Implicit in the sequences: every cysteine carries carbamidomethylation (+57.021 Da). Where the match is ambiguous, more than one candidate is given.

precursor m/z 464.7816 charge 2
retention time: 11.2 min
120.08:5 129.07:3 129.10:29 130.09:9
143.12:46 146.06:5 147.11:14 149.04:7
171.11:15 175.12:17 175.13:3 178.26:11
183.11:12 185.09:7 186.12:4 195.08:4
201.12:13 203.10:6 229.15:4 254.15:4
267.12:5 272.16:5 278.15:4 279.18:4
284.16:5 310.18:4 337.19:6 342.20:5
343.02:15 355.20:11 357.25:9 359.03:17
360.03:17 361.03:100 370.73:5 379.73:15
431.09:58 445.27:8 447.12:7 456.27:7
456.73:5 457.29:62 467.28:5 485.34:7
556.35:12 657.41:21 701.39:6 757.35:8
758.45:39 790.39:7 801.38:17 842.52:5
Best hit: GITTVPGKR
Estimated probability: 99%
Mods: none | Intensity explained: 37% | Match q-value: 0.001 | From protein: Ly6/PLAUR domain containing 10 (Lypd10, Q810N3) | Position in protein: 81-89 | Residues the ladder does not order: G1-I2, P6-K8
Fragment ions: 143.12 = a(2), 171.11 = b(2), 175.12 = y(1), 229.15 = y(4)²⁺, 254.15 = b(3)-H2O, 272.16 = b(3), 355.20 = b(4)-H2O, 370.73 = y(7)-H2O²⁺, 379.73 = y(7)²⁺, 456.27 = prec-NH3²⁺, 457.29 = y(4), 556.35 = y(5), 657.41 = y(6), 758.45 = y(7)

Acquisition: Species: Mus musculus. Conditions of this sample: material: testis; time: adult; extract: 80S ribosome (monosome) proteins. Peptides were generated by digestion with trypsin. MS instrument: Orbitrap Fusion Lumos | fragmentation: HCD.